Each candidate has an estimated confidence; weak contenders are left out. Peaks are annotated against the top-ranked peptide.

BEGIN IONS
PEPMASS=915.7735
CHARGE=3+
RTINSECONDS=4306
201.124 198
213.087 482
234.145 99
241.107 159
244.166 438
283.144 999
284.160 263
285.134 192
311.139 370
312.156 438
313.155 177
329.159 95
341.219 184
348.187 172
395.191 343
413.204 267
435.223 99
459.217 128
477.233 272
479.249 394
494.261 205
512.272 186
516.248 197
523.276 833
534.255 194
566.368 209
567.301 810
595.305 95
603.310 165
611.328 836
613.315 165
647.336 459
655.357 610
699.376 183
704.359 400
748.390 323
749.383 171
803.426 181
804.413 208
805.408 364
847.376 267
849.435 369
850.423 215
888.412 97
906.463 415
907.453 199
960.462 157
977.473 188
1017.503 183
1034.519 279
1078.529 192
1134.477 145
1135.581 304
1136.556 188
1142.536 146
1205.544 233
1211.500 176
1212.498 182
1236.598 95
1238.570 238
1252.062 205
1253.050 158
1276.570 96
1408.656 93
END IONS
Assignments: 234.145 -> y2; 283.144 -> a2; 311.139 -> b2; 312.156 -> int. PDV; 348.187 -> y3; 413.204 -> int. PDVT; 512.272 -> int. PDVTV; 516.248 -> y4-H2O; 534.255 -> y4; 647.336 -> y5; 704.359 -> y6; 805.408 -> y7; 906.463 -> y8; 1017.503 -> y9-NH3; 1034.519 -> y9; 1135.581 -> y10; 1236.598 -> y11; 1238.570 -> b10; 1408.656 -> y13
What it could be:
* YFPDVTVTWEVDGTTQTTGIE[+57.0215]NSK 40%
* YFPDVTVTWEVD[+57.0215]GTTQTTGIENSK 30%
These differ only in where the modification sits.
Measured neutral mass: 2744.299 Da

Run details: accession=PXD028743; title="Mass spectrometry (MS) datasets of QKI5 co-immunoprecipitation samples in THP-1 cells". Organism of origin: Homo sapiens. Conditions of this sample: strain: THP-1; material: nuclear lysate; treatment: anti-QKI5 immunoprecipitation. The peptides result from digestion with trypsin. Instrument: Q Exactive, HCD.